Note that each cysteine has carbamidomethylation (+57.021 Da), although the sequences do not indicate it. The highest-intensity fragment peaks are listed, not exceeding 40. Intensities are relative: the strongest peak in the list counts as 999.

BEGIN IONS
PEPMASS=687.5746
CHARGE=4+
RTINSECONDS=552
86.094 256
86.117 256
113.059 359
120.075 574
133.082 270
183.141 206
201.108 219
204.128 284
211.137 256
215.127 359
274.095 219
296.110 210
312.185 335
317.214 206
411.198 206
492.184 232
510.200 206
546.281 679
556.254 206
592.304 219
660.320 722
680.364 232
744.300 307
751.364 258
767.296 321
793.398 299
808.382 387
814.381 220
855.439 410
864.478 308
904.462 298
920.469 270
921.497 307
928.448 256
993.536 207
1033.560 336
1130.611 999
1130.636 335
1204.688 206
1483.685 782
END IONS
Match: ASGEYCVSTDSFVITPLIFNGGDIGK
Reliability: 0.90
Alternative assignments: none
Chemical formula: C122H187N29O41S
Theoretical neutral mass: 2746.3160 Da
Backbone bonds with an ion: 8 of 25
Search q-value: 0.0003
Neutral mass: 2746.269 Da
Fragment ions: imm L/I 86.094 | y2 204.128 | int. ITP 312.185 | y3 317.214 | y6 546.281 | y7 660.320 | b7 767.296 | y9 920.469 | y10 1033.560 | y11 1130.611

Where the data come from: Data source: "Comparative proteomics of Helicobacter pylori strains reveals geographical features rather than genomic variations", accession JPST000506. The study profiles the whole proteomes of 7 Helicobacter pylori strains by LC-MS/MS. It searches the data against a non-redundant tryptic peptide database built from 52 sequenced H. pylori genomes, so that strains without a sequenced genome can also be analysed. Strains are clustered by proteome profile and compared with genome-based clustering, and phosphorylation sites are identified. The sample: organism: Helicobacter pylori. The digest was prepared with trypsin.